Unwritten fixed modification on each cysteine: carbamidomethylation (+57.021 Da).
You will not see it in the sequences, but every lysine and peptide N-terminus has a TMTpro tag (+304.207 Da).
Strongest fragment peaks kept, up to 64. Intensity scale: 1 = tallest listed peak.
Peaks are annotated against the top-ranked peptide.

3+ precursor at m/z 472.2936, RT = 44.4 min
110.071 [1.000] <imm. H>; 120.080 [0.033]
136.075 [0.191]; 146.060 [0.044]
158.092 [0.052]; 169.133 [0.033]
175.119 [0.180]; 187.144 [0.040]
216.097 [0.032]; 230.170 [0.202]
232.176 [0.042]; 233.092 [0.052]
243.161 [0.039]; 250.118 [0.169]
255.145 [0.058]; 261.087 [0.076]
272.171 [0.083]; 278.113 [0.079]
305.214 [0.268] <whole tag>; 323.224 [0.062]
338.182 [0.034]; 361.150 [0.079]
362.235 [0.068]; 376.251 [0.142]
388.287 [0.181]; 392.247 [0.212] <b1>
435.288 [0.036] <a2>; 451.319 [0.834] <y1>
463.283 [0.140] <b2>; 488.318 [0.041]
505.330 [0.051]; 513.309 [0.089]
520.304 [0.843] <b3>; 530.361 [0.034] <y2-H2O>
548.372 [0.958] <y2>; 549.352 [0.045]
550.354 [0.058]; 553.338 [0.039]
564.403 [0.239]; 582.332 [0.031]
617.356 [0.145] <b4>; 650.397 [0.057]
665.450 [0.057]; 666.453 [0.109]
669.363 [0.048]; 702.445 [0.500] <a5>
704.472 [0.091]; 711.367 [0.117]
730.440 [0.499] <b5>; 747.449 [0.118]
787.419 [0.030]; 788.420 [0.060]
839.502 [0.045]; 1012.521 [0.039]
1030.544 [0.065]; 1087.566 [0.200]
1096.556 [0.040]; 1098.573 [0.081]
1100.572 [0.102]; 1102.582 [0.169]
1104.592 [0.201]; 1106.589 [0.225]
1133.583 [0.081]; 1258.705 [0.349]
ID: SAGPLHPK
Certainty: 99%
Theoretical neutral mass: 1413.8589 Da; Matched intensity: 53%; Cleavages seen: 7 of 7; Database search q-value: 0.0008; Protein: Elongin-A (Eloa, Q8CB77); Residues: 379-386; Organism: Mus musculus; Order taken from the database: none

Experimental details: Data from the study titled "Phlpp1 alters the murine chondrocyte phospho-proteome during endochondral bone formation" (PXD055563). Organism(s): Mus musculus. Conditions of this sample: material: chondrocytes; extract: total protein (unenriched); fraction: 11. The protease here was trypsin. These spectra were measured on Orbitrap Fusion Lumos.